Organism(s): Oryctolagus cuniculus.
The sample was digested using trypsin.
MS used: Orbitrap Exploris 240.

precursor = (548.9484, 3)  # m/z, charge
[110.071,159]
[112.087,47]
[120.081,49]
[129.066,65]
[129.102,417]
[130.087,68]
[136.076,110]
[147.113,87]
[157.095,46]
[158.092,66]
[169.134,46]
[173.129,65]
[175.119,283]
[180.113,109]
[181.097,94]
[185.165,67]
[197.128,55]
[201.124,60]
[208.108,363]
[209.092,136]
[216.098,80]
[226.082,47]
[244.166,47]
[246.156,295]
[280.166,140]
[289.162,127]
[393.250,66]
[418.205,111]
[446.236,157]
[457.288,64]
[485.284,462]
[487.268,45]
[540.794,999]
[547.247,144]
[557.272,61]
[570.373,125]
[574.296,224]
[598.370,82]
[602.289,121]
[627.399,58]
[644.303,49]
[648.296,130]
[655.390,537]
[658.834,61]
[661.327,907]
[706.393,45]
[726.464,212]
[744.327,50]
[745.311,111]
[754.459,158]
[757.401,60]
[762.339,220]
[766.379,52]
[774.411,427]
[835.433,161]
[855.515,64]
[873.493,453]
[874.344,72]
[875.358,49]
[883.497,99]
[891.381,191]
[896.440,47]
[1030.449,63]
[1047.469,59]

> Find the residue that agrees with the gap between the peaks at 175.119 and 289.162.
The gap is 114.043, which matches asparagine (N), residue mass 114.043.

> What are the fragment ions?
175.12 y1 +R | 289.16 y2 +N | 418.21 y3 +E | 547.25 y4 +E | 648.30 y5 +T | 762.34 y6 +N | 891.38 y7 +E | 1047.47 y9 +GV | 485.28 b4 | 598.37 b5 +I | 655.39 b6 +G | 754.46 b7 +V | 883.50 b8 +E | 158.09 y1-NH3 | 744.33 y6-H2O | 745.31 y6-NH3 | 1030.45 y9-NH3 | 540.79 b10-H2O^2+ | 457.29 a4 | 570.37 a5 | 627.40 a6 | 726.46 a7 | 112.09 immonium R-NH3

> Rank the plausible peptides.
RLSQIGVENTEENR, confident, 99%
Another precursor seems to contribute: QPVLSQAEAR/2 at m/z 549.80, with 246.16 y2 | 446.24 y4 | 574.30 y5 | 661.33 y6 | 774.41 y7